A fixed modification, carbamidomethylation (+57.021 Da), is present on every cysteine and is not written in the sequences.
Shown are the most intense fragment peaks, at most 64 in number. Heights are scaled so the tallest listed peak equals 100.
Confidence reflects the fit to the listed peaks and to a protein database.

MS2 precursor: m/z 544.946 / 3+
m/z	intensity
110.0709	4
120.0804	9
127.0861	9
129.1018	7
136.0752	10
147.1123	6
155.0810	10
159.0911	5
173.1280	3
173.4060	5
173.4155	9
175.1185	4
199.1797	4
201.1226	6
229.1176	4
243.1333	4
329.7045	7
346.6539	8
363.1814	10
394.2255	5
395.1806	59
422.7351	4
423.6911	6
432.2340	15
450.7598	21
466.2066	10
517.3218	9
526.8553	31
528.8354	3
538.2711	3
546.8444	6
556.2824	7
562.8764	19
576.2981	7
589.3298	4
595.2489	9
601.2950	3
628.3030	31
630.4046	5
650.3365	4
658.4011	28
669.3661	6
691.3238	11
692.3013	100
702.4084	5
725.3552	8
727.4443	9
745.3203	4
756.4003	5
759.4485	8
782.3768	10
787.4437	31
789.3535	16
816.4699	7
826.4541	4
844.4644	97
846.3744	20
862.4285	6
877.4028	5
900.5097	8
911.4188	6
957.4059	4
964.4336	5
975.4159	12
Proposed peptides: {"RFQLLEGPPESM[Oxidation]GR": "firm"}
Mods: oxidation on M12
Chemical formula: C70H113N21O22S
Calculated monoisotopic mass: 1631.8090 Da
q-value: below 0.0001
Protein: Rab GDP dissociation inhibitor alpha (GDI1, P31150)
Location: 55-68
Stretches of unproven order: R1-Q3, S11-G13
Labelled peaks: immonium F (120.0804), internal-GP-CO (127.0861), internal-GP (155.0810), y1 (175.1185), internal-LE (243.1333), b5++ (329.7045), y6++ (346.6539), y7-CH4SO++ (363.1814), b6++ (394.2255), y7++ (395.1806), b7++ (422.7351), y8++ (423.6911), b3 (432.2340), y4 (466.2066), y5 (595.2489), y11++ (601.2950), y6-CH4SO (628.3030), a5 (630.4046), b5 (658.4011), y6 (692.3013), y7-CH4SO (725.3552), a6 (759.4485), y8-CH4SO (782.3768), b6 (787.4437), y7 (789.3535), a7 (816.4699), b7-H2O (826.4541), b7 (844.4644), y8 (846.3744), y9-CH4SO (911.4188), y9-H2O (957.4059), y9 (975.4159)
Apparently also in the isolation window: NRPTSISWDGLDSGK/3 at m/z 544.94, with y1 (147.1123), b5 (556.2824), y6 (576.2981), b6 (669.3661), y7 (691.3238), b7 (756.4003), y8 (877.4028), y9 (964.4336)

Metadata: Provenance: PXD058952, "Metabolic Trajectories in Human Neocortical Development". Species of origin: Homo sapiens. Digestion was done with trypsin. Spectra were recorded on Orbitrap Fusion using HCD fragmentation.